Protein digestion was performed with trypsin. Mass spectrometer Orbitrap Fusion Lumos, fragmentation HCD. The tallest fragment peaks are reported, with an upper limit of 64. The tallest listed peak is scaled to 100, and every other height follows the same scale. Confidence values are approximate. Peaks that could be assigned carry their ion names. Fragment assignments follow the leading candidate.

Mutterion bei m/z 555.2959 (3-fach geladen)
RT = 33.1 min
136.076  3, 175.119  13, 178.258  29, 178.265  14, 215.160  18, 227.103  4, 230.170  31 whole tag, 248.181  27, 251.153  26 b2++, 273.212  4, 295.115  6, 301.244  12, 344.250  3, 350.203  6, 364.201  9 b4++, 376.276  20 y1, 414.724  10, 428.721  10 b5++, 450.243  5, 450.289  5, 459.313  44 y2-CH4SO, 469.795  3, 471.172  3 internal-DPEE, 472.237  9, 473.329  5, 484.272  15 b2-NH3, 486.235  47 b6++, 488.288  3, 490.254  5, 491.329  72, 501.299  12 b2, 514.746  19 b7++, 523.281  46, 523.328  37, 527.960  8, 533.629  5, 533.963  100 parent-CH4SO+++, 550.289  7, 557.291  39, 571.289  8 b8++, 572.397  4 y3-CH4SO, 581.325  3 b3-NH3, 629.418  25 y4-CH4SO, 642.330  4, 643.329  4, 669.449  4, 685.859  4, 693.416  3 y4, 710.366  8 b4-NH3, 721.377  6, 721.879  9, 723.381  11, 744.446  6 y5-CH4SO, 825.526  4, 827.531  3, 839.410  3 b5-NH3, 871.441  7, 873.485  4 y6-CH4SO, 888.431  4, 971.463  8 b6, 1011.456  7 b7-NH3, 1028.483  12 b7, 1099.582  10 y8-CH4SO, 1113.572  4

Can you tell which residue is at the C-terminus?
Lysine (K)

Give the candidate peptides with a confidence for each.
[+229.1629]-RDPEEDGIM[+15.9949]K[+229.1629]
Confidence: 99%
Could also be: none

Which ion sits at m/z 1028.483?
m/z 1028.483 is b7: the first 7 residues (RDPEEDG), charge 1+.

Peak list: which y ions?
y1 and y4.

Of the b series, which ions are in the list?
b2, b4, b5, b6, b7 and b8.